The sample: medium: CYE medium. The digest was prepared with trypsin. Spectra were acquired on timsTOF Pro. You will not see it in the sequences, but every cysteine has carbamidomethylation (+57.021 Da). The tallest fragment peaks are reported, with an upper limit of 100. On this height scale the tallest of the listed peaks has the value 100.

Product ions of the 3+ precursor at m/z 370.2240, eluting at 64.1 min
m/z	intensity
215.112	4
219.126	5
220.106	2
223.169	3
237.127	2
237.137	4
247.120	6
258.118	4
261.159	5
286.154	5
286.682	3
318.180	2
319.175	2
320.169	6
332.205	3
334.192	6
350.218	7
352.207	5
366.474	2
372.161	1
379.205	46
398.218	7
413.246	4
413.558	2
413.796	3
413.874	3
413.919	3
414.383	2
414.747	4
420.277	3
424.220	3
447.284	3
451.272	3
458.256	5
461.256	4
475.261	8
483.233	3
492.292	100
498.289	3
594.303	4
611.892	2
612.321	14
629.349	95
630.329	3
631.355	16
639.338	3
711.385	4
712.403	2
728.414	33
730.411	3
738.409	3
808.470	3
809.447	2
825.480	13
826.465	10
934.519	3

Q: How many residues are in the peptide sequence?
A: It has 10 residues.

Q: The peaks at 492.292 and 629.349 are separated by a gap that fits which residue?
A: The interval measures 137.057 and matches histidine (H), residue mass 137.059.

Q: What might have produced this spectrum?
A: AIVPVHLFGR
How sure: 0.99
Other candidates: none in contention

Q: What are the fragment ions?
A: y2-NH3 (215.112) | internal LF (261.159) | internal LFG (318.180) | internal VHL (350.218) | y3 (379.205) | internal HLF (398.218) | y7(2+) (413.246) | y4-NH3 (475.261) | y4 (492.292) | y5-NH3 (612.321) | y5 (629.349) | y6-NH3 (711.385) | y6 (728.414) | y7 (825.480)

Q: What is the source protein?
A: Transcriptional regulator (BKM63_09640, A0A1J7C886), residues 128 to 137 (other genes whose proteins hold it: 1).

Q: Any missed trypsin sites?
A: No missed cleavages.